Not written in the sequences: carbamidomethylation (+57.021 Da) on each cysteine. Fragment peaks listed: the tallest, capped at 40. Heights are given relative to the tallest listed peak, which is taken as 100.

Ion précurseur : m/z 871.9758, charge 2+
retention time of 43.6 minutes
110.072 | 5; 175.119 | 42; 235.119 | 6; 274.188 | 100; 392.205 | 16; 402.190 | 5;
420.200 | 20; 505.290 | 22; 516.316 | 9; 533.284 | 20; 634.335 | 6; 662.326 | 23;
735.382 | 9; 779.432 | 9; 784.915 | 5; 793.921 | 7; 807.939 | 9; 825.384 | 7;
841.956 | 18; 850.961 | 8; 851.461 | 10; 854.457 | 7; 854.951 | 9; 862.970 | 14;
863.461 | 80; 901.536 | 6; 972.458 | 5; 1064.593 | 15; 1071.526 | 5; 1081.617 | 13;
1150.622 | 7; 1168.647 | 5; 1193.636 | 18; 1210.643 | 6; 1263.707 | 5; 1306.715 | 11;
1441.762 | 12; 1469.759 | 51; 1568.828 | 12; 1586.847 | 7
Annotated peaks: imm H at 110.072 | y1 at 175.119 | PH internal at 235.119 | y2 at 274.188 | a5 at 392.205 | b5-H2O at 402.190 | b5 at 420.200 | a6 at 505.290 | y4 at 516.316 | b6 at 533.284 | a7 at 634.335 | b7 at 662.326 | b13^2 at 735.382 | y12^2 at 779.432 | b14^2 at 784.915 | y13^2 at 807.939 | b8 at 825.384 | precursor-H2O^2 at 862.970 | precursor-NH3^2 at 863.461 | y7-NH3 at 901.536 | b9 at 972.458 | y8-NH3 at 1064.593 | b10 at 1071.526 | y8 at 1081.617 | y9-NH3 at 1193.636 | y10-NH3 at 1306.715 | a13 at 1441.762 | b13 at 1469.759 | b14 at 1568.828
First choice: AGGPHLEYFVRLEVR
Assignment confidence: 99%
Calculated monoisotopic mass: 1741.9264 Da | Error: +6.1 ppm | Share of listed intensity explained: 86% | Protein match: Tyrosine 3-monooxygenase (TH, P07101) | Position in protein: 154-168 | Neutral mass: 1741.937 Da | Order not fixed by the main ion series: A1-G2, P4-H5, L12-E13

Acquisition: The biological material was derived from Homo sapiens. The digest was prepared with trypsin. The experiment used HCD for fragmentation.